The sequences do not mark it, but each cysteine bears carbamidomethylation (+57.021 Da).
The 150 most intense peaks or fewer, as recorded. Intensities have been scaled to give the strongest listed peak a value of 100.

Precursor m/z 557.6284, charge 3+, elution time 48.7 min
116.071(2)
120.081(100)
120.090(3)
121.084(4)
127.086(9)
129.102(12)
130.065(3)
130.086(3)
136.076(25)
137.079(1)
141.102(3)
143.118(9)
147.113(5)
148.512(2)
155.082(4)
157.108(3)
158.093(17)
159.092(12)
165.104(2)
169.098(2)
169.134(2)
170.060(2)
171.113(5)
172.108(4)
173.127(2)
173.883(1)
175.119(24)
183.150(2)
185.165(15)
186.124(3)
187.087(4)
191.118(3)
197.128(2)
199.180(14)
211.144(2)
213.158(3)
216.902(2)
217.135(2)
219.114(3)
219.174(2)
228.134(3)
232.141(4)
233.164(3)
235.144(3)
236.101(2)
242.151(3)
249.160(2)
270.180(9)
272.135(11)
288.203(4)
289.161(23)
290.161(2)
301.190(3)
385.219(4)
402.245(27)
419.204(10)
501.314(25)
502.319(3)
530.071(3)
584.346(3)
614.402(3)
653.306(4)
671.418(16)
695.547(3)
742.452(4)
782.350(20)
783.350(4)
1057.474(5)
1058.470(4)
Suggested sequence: RFDYAEFAGIVIGGR
Estimated confidence: 0.99
Other possibilities: none found
Chemical formula: C77H115N21O21
Precursor mass error: +3.4 ppm
Share of listed intensity explained: 74%
Backbone bonds with an ion: 11 of 14
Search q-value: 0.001
Peak identities: y1 at 175.119, y2 at 232.141, y3 at 289.161, y4 at 402.245, y5 at 501.314, y6 at 614.402, y7 at 671.418, y8 at 742.452, b3 at 419.204, b5 at 653.306, b6 at 782.350, b9 at 1057.474, y1-H2O at 157.108, y1-NH3 at 158.093, y3-NH3 at 272.135, y4-NH3 at 385.219, int. GI-CO at 143.118, int. GI at 171.113, int. IV-CO at 185.165, int. FA-CO at 191.118, int. IV at 213.158, int. FA at 219.114, int. IGG at 228.134, int. AGI at 242.151, int. GIV at 270.180, F immonium at 120.081, Y immonium at 136.076, F immonium isotope at 121.084, Y immonium isotope at 137.079, y5 isotope at 502.319, b6 isotope at 783.350, b9 isotope at 1058.470

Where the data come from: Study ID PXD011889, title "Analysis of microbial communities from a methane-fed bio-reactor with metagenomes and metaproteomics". Sample details: organism: bioreactor microbial community (Methylocystis, Pseudoxanthomonas, Meiothermus); treatment: methane with selenate as electron acceptor. The digestion used trypsin. Instrument used: Q Exactive Plus. Fragmentation used: HCD.